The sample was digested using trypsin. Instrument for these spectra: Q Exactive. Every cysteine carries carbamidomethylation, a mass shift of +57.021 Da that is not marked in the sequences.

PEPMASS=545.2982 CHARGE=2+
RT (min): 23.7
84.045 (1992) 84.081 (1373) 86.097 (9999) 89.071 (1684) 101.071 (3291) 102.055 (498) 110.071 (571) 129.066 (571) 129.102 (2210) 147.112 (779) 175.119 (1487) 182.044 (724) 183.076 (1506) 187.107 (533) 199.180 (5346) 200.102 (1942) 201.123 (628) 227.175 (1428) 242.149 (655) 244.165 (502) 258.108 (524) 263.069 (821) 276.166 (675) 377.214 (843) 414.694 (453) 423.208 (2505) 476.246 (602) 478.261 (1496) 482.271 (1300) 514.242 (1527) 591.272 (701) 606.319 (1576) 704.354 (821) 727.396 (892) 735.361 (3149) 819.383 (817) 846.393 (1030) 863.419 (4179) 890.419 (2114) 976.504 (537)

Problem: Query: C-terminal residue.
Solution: The residue is arginine (R).

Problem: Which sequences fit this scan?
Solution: LLQEQTTTR
Probability: 99%

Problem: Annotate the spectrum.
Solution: imm. E-H2O = 84.045, imm. L/I = 86.097, imm. Q = 101.071, imm. E = 102.055, y1 = 175.119, a2 = 199.180, b2 = 227.175, internal-LQ = 242.149, internal-QE = 258.108, y2 = 276.166, y3 = 377.214, y7-H2O^2 = 423.208, y4 = 478.261, y5 = 606.319, y6 = 735.361, y7-NH3 = 846.393, y7 = 863.419, y8 = 976.504

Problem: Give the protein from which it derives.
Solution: Keratin, type II cytoskeletal 8-like (LOC115583920, A0A671XHD7), residues 194 to 202.

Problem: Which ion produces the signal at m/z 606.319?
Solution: m/z 606.319, ion y5, the last 5 residues (QTTTR), charge 1+.

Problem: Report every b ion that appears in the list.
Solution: b2.

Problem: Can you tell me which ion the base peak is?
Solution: The peak at m/z 86.097 belongs to imm. L/I, i.e. the immonium ion of leucine or isoleucine.